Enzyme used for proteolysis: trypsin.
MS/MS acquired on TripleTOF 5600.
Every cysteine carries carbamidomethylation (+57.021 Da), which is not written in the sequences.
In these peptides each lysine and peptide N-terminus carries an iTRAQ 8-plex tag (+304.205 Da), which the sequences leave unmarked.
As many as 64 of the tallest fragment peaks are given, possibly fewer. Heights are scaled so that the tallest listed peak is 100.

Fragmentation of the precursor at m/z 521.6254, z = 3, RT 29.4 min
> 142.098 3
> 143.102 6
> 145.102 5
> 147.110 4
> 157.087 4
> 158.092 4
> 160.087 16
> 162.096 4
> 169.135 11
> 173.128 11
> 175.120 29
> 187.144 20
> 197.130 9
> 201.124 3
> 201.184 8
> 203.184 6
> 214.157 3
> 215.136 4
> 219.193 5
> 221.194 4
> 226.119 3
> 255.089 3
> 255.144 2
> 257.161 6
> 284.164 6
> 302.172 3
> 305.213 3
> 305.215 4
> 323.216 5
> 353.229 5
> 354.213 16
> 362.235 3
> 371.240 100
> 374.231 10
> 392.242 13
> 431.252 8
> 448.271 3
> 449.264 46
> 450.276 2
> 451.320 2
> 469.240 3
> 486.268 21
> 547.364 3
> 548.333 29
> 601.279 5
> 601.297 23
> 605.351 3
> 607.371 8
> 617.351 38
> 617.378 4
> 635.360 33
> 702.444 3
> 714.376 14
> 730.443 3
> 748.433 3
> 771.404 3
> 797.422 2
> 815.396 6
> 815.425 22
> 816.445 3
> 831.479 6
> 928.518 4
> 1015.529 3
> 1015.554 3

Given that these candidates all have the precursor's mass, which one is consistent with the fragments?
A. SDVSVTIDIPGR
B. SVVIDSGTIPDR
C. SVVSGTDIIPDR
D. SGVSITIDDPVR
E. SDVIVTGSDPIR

D.

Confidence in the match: confident, 99%
Peak identities:
158.092: y1-17
169.135: int(PV-28)
173.128: int(SI-28)
175.120: y1
197.130: int(PV)
201.124: int(SI)
257.161: y2-17
302.172: int(SIT)
305.213: cleaved tag
353.229: y3-18
354.213: y3-17
371.240: y3
392.242: b1
431.252: b2-18
449.264: b2
469.240: y4-17
486.268: y4
548.333: b3
601.297: y5
607.371: a4
617.351: b4-18
635.360: b4
714.376: y6
730.443: b5-18
797.422: y7-18
815.425: y7
831.479: b6-18
928.518: y8
1015.554: y9